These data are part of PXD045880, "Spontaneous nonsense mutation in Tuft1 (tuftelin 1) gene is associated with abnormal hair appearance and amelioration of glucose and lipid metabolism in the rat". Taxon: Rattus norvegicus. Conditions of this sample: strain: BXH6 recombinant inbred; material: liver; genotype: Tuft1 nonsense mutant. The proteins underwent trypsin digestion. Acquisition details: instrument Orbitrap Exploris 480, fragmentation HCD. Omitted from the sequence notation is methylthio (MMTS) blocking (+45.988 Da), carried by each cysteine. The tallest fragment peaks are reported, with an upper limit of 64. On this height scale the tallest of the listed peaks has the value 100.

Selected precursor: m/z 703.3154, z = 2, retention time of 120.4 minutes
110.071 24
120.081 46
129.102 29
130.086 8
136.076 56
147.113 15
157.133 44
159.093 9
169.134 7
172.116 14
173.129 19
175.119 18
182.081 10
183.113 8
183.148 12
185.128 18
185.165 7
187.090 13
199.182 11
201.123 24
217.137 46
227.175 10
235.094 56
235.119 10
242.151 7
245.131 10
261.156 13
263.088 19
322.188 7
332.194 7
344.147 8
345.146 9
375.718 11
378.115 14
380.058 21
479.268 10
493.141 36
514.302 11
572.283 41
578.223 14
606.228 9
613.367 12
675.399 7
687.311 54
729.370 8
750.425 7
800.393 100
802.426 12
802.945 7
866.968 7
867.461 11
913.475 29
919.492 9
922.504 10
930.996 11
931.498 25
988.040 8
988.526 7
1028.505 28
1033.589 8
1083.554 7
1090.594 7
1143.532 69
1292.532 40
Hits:
- LCDDILDSYFR - 0.99
PTMs: only the fixed ones; Monoisotopic mass: 1404.6054 Da; Error: +7.7 ppm; Share of listed intensity explained: 54%; Cleavages seen: 9 of 10; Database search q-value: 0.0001; Species: Rattus norvegicus; Neutral mass: 1404.616 Da
Fragment matches: 175.12 y1 | 322.19 y2 | 572.28 y4 | 687.31 y5 | 800.39 y6 | 913.48 y7 | 1028.51 y8 | 1143.53 y9 | 1292.53 y10 | 263.09 b2 | 378.12 b3 | 493.14 b4 | 606.23 b5 | 235.09 a2 | 199.18 int IL-CO | 227.18 int IL | 344.15 int DDI | 380.06 int CDD | 120.08 imm(F) | 136.08 imm(Y)